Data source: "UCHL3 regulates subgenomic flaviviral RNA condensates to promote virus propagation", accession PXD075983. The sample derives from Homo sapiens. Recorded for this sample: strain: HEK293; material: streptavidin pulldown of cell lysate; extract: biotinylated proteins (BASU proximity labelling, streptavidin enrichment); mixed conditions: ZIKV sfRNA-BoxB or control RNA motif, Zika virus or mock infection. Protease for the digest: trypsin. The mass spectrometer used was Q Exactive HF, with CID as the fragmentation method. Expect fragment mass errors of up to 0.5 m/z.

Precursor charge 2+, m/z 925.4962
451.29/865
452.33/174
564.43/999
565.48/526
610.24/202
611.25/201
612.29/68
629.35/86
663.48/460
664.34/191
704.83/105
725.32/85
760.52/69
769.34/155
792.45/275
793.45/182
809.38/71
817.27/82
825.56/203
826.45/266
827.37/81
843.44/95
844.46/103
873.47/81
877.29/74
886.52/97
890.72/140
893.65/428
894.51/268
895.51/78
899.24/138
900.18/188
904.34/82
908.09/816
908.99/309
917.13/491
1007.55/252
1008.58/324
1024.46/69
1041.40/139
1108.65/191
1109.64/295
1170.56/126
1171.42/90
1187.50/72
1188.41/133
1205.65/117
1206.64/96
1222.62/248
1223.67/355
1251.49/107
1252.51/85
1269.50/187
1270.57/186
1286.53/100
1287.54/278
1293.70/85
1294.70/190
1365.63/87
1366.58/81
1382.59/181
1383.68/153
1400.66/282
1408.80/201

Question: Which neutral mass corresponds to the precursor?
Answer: The value is 1848.978 Da, the product of (m/z − 1.00728) and 2.

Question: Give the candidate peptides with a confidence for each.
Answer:
1) EALENANTNTEVLK(+304.21) (almost certain)

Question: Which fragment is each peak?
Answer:
* 451.29 = y1
* 564.43 = y2
* 663.48 = y3
* 792.45 = y4
* 893.65 = y5
* 1007.55 = y6
* 1108.65 = y7
* 1222.62 = y8
* 1293.70 = y9
* 825.56 = y12²⁺
* 843.44 = b8
* 1187.50 = b11
* 1286.53 = b12
* 1205.65 = y8-NH3
* 610.24 = b6-H2O
* 725.32 = b7-NH3
* 1041.40 = b10-NH3
* 1170.56 = b11-NH3
* 1269.50 = b12-NH3
* 1382.59 = b13-NH3
* 452.33 = y1 13C
* 664.34 = y3 13C
* 793.45 = y4 13C
* 894.51 = y5 13C
* 1171.42 = b11-NH3 13C
* 1206.64 = y8-NH3 13C
* 1270.57 = b12-NH3 13C
* 1383.68 = b13-NH3 13C